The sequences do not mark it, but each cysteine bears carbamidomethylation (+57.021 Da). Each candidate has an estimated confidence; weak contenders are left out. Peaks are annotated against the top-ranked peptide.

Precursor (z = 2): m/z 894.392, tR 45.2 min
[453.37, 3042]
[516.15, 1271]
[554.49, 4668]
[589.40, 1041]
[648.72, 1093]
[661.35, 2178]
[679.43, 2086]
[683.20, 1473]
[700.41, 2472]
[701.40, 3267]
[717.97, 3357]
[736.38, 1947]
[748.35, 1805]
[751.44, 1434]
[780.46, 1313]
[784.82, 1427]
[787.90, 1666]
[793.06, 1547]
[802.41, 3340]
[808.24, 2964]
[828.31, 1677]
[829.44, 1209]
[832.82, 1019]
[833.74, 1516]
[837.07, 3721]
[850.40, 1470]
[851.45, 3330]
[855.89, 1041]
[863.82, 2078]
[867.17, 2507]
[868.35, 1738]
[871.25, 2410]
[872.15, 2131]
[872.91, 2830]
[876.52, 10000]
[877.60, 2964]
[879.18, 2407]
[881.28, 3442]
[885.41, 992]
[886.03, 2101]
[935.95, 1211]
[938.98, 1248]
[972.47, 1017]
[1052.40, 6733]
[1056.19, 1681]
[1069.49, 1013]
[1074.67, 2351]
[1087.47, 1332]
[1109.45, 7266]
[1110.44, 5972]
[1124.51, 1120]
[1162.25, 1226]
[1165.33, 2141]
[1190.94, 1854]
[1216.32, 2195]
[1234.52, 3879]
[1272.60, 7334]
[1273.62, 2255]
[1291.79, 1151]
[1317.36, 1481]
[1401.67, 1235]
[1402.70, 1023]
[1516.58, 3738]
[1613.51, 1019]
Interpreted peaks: 453.37 (y3 +YDR) | 554.49 (y4 +T) | 701.40 (y5 +F) | 802.41 (y6 +T) | 1052.40 (y8 +YS) | 1109.45 (y9 +G) | 1272.60 (y10 +Y) | 1401.67 (y11 +E) | 1516.58 (y12 +D) | 516.15 (b5) | 679.43 (b6 +Y) | 736.38 (b7 +G) | 1087.47 (b10 +YST) | 1234.52 (b11 +F) | 1613.51 (b14 +TYD) | 661.35 (b6-H2O) | 1069.49 (b10-H2O) | 885.41 (p-H2O 2+) | 1110.44 (y9 iso1) | 1273.62 (y10 iso1) | 1402.70 (y11 iso1)
ID: TAVDEYGYSTFTYDR, 99%
Modifications: none | Intensity explained: 42% | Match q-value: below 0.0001 | Neutral mass: 1786.769 Da

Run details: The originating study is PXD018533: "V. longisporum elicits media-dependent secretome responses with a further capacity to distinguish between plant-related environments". The sample was prepared from Verticillium longisporum. The sample: strain: Vl43; material: culture supernatant (exoproteome); medium: simulated xylem medium; time: 4 days in test medium after 4 days pre-culture. Proteins were subjected to digestion with trypsin. Instrument: LTQ Orbitrap Velos; fragmentation: CID. Fragment masses are of low resolution, good to about 0.5 m/z.